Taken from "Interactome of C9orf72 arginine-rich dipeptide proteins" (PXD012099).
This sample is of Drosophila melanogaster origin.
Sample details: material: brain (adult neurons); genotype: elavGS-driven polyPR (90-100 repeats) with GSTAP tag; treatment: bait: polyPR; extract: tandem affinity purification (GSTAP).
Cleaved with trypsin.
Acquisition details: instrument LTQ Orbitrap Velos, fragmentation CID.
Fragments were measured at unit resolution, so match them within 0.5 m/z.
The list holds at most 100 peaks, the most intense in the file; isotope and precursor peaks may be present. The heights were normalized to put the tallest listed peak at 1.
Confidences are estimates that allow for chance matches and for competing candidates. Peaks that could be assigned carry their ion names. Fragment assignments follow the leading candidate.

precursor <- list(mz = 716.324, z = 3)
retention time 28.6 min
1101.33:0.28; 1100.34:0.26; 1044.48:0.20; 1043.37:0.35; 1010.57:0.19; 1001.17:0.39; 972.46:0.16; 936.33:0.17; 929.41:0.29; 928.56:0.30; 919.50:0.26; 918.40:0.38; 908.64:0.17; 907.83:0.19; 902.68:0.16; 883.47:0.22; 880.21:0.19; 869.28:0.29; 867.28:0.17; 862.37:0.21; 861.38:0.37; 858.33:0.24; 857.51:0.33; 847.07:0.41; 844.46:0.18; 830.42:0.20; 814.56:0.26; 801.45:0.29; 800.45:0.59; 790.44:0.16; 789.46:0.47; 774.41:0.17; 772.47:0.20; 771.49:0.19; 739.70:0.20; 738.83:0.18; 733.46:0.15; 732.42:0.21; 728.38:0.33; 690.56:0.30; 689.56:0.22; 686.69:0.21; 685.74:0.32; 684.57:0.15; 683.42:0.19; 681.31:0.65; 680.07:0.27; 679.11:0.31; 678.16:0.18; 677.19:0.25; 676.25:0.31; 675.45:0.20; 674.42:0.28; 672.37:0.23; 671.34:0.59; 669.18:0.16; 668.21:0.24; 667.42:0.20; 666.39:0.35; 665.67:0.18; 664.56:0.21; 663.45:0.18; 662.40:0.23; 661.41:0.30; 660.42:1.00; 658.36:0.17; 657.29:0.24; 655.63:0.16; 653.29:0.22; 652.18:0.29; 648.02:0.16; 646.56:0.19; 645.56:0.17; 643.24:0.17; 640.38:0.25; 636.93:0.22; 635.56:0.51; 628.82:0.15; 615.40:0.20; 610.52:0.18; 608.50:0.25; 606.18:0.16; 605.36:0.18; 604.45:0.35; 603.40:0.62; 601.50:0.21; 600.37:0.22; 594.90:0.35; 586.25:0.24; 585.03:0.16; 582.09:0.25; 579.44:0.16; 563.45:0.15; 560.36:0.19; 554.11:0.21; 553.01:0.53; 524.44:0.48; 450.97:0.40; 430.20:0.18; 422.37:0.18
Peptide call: no peptide assigned
Measured neutral mass: 2145.950 Da